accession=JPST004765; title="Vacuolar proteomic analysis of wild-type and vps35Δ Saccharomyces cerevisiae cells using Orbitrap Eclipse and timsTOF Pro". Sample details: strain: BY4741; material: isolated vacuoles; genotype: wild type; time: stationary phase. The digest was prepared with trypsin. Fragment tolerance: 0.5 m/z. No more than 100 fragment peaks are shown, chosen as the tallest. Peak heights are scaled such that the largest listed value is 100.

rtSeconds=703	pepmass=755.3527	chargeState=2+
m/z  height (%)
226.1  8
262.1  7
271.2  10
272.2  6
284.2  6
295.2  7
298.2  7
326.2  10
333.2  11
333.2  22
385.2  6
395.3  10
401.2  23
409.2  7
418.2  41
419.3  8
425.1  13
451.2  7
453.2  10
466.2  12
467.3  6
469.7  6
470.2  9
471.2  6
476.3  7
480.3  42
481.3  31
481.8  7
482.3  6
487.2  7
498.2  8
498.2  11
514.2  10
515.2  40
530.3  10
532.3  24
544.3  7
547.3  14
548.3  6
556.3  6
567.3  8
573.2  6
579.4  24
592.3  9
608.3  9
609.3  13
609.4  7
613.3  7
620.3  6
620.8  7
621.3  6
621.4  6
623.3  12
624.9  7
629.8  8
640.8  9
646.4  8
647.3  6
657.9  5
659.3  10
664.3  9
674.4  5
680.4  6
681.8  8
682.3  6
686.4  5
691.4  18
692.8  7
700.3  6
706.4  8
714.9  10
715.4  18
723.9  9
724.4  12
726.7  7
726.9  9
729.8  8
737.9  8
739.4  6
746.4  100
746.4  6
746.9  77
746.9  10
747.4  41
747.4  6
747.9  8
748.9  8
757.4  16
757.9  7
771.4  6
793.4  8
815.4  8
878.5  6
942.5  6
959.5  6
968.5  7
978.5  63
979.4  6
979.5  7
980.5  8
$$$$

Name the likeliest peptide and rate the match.
QAAM(ox)NPSNTVFDAK
Est. probability: 0.99

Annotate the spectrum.
271.2 b3; 333.2 y3; 401.2 b4-NH3; 418.2 b4; 419.3 b4 iso1; 480.3 y4; 514.2 b5-H2O; 515.2 b5-NH3; 532.3 b5; 579.4 y5; 680.4 y6; 691.4 y13++; 746.4 precursor-H2O++; 978.5 y9; 979.4 y9 iso1